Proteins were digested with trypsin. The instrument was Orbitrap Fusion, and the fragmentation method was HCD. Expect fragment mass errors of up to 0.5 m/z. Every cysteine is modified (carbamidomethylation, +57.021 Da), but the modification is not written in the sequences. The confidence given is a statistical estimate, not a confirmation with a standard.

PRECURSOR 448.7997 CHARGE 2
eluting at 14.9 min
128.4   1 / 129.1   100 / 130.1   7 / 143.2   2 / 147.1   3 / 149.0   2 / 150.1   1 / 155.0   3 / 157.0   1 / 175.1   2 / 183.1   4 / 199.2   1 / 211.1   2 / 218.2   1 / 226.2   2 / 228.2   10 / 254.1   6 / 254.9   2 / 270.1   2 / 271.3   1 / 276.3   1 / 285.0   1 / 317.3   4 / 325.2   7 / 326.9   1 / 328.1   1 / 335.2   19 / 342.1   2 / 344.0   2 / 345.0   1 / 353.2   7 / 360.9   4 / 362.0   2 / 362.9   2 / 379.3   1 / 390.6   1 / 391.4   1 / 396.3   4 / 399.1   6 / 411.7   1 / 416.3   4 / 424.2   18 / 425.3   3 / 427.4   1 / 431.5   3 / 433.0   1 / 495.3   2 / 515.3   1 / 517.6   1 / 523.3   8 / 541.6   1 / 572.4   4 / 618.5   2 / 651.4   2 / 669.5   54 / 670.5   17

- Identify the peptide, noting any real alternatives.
  VKPGVVAVK
Conf.: almost certain, 99%

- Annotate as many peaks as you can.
  147.1 -> y1 +K | 317.3 -> y3 +AV | 416.3 -> y4 +V | 572.4 -> y6 +GV | 669.5 -> y7 +P | 335.2 -> y7²⁺ | 228.2 -> b2 +VK | 325.2 -> b3 +P | 129.1 -> y1-H2O | 670.5 -> y7 iso1